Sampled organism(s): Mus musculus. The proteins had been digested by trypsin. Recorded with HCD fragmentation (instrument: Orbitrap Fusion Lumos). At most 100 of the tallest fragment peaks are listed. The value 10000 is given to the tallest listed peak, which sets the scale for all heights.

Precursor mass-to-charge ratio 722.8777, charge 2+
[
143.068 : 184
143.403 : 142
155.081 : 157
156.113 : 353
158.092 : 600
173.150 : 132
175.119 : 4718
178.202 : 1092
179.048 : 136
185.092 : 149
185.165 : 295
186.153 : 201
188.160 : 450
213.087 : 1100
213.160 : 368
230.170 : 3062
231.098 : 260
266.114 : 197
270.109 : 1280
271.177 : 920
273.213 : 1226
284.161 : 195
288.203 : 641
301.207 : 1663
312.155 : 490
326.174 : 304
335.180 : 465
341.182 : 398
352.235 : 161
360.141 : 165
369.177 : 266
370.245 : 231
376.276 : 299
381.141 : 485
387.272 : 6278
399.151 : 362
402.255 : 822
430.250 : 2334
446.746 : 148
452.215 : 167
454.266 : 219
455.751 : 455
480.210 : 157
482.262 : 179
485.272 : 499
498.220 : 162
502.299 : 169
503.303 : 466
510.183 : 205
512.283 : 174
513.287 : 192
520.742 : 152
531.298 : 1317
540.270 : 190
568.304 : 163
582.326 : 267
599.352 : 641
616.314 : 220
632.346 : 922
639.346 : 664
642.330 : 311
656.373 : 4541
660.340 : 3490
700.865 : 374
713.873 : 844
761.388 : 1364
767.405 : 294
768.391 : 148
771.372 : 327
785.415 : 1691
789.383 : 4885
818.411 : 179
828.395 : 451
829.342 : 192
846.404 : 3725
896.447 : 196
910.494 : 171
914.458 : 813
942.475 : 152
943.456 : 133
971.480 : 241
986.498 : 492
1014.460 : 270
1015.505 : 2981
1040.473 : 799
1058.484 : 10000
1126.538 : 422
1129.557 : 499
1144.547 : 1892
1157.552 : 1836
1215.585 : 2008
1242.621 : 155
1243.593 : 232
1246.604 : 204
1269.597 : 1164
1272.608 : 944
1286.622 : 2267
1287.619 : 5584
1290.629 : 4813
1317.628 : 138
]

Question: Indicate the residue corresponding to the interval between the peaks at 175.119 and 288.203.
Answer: That is a gap of 113.084, so it matches leucine or isoleucine (L/I) (residue mass 113.084).

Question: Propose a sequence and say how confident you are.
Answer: [+229.1629]-AETEEGPDVLR
Assignment confidence: 0.99

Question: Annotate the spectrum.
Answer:
ion	m/z
internal-GP	155.081
y1-NH3	158.092
y1	175.119
internal-PD-CO	185.092
internal-VL-CO	185.165
internal-PD	213.087
internal-VL	213.160
tag ion	230.170
internal-ET	231.098
internal-GPD	270.109
y2-NH3	271.177
a1	273.213
y2	288.203
b1	301.207
internal-PDV	312.155
internal-ETE	360.141
internal-GPDV	369.177
y3-NH3	370.245
y3	387.272
internal-EGPD	399.151
a2	402.255
b2	430.250
y4-NH3	485.272
y4	502.299
a3	503.303
b3-H2O	513.287
b3	531.298
y5-NH3	582.326
y5	599.352
a4	632.346
y6-NH3	639.346
b4-H2O	642.330
y6	656.373
b4	660.340
parent-H2O²⁺	713.873
a5	761.388
y7-H2O	767.405
y7-NH3	768.391
b5-H2O	771.372
y7	785.415
b5	789.383
a6	818.411
b6-H2O	828.395
b6	846.404
y8-H2O	896.447
y8	914.458
b7	943.456
y9	1015.505
b8-H2O	1040.473
b8	1058.484
y10-H2O	1126.538
a9	1129.557
y10	1144.547
b9	1157.552

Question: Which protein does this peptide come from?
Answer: Protein transport protein Sec23A (Sec23a, Q01405), residues 534 to 544.